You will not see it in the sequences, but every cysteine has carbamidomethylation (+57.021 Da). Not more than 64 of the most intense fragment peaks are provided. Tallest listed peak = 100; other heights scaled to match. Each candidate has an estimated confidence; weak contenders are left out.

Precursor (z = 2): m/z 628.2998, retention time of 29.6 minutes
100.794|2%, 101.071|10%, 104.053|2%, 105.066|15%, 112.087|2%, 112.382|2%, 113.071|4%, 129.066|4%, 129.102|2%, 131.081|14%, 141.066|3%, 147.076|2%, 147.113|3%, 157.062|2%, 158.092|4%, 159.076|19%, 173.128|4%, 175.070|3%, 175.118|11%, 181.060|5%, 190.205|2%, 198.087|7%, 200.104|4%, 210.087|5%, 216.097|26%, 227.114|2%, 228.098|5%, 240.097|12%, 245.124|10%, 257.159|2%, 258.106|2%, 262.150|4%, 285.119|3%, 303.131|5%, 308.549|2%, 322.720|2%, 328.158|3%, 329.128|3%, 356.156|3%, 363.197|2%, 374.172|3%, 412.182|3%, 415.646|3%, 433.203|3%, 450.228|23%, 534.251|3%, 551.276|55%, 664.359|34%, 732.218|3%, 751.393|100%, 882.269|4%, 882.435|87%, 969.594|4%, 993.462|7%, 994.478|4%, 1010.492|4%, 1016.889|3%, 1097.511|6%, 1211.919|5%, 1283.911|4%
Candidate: ASSQMSITSTSR
How sure: confident
Calculated monoisotopic mass: 1254.5874 Da
Precursor error: -1.9 ppm
Explained intensity: 79%
Bonds covered: 10 of 11
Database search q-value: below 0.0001
Measured neutral mass: 1254.585 Da
Order not shown by the fragments: A1-S2
Fragment ions: y7 751.393; y8 882.435; y5 551.276; y6 664.359; internal SQ 216.097; y4 450.228; b2 159.076; a2 131.081; y1 175.118; y2-NH3 245.124; immonium Q 101.071; y9-NH3 993.462; internal SQ-H2O 198.087; b3-H2O 228.098; internal SSQ 303.131; y9 1010.492; y2 262.150; y1-NH3 158.092; b4-H2O 356.156; internal SSQ-H2O 285.119; y4-NH3 433.203; b2-H2O 141.066; y5-NH3 534.251; internal SS 175.070; immonium M 104.053; y3 363.197; internal SS-H2O 157.062; immonium R-NH3 112.087; internal SS-CO 147.076

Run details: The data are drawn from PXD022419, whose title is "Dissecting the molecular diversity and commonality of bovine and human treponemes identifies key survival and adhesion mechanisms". The sample: material: cell pellet. Proteolysis: trypsin. Tandem mass spectra were obtained on Q Exactive.